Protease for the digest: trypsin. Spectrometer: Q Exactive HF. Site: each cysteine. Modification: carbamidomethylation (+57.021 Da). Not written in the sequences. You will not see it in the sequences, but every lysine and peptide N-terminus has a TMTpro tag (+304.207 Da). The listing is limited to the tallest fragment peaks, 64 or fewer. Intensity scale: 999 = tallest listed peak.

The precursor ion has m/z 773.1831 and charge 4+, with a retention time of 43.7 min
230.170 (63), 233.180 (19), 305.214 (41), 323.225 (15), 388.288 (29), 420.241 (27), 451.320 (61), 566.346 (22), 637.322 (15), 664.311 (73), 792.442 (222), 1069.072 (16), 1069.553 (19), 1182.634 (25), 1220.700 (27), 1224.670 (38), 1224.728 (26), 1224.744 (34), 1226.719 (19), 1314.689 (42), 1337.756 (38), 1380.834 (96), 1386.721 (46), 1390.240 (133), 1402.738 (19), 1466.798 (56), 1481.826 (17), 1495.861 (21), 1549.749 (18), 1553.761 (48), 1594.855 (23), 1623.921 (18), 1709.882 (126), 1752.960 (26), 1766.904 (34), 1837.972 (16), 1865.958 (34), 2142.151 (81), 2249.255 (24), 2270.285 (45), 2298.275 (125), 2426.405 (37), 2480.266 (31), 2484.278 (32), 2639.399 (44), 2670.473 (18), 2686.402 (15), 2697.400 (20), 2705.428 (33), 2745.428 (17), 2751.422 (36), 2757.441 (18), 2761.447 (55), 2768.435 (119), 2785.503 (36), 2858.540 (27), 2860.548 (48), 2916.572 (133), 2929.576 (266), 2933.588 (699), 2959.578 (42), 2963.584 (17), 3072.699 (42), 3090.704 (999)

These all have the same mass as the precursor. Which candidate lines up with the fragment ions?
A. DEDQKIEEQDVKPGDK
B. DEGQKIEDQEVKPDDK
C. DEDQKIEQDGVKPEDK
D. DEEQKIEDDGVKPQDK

The peptide is DEDQKIEQDGVKPEDK (C).

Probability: 99%
Interpreted peaks: 451.32 = y1 | 566.35 = y2 | 792.44 = y4 | 1224.74 = y5 | 1380.83 = y7 | 1495.86 = y8 | 1623.92 = y9 | 1752.96 = y10 | 2426.41 = y13 | 2670.47 = y15 | 420.24 = b1 | 664.31 = b3 | 1224.67 = b5 | 1337.76 = b6 | 1466.80 = b7 | 1594.86 = b8 | 1709.88 = b9 | 1766.90 = b10 | 1865.96 = b11 | 2298.28 = b12 | 2639.40 = b15 | 1837.97 = a11 | 2270.29 = a12 | 305.21 = tag ion